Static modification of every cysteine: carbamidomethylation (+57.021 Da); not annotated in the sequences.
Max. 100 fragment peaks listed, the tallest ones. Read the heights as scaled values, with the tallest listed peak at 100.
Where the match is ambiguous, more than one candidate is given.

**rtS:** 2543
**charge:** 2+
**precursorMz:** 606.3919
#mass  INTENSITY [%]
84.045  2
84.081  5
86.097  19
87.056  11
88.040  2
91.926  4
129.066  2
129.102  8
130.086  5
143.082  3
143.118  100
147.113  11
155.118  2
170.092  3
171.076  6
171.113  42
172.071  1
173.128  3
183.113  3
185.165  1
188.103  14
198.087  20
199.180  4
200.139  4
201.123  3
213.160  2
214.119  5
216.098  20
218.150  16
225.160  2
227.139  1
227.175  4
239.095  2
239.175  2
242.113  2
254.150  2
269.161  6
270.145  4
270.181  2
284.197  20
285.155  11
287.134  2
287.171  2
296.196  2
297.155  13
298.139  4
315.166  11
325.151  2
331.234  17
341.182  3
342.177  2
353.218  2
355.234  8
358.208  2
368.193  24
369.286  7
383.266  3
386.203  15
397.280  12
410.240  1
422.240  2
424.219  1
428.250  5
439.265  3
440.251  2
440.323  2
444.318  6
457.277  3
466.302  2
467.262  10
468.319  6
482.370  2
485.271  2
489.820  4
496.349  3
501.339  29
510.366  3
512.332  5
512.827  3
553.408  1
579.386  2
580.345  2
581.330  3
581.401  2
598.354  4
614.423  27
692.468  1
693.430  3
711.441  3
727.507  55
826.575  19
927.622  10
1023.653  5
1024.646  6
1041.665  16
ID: AVNTVLIGLLAK 0.99
Formula: C56H102N14O15
Calculated mass: 1210.7649 Da
Intensity explained: 85%
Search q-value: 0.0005
Protein: Indolepyruvate ferredoxin oxidoreductase subunit beta (Cthe_0614, A3DD20)
Taxon: Acetivibrio thermocellus
Measured neutral mass: 1210.769 Da
What each peak is:
imm(K-NH3)	84.081
imm(L/I)	86.097
imm(N)	87.056
y1-H2O	129.102
y1-NH3	130.086
a2	143.118
y1	147.113
b2	171.113
int VL-CO	185.165
int NT-CO	188.103
int NT-H2O	198.087
int LI-CO	199.180
y2-H2O	200.139
y2-NH3	201.123
int VL	213.160
int VN	214.119
int NT	216.098
y2	218.150
int LI	227.175
int LIG	284.197
b3	285.155
int VNT-H2O	297.155
int VNT	315.166
y3	331.234
int GLLA	355.234
a4	358.208
b4-H2O	368.193
int VLIG	383.266
b4	386.203
int LIGL	397.280
int NTVL	428.250
y4	444.318
a5	457.277
b5-H2O	467.262
b5	485.271
y5	501.339
y10-H2O++	512.332
y10-NH3++	512.827
b6-H2O	580.345
b6-NH3	581.330
b6	598.354
y6	614.423
b7-H2O	693.430
b7	711.441
y7	727.507
y8	826.575
y9	927.622
y10-H2O	1023.653
y10-NH3	1024.646
y10	1041.665

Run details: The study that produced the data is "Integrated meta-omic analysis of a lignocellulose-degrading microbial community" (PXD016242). The sample: organism: SEM1b microbial consortium (Ruminiclostridium thermocellum, Coprothermobacter proteolyticus, Methanothermobacter thermautotrophicus and others); material: cells from culture; medium: spruce cellulose medium; time: 13 h. Digested with trypsin. The fragmentation method was HCD, and the measurements were made on Q Exactive.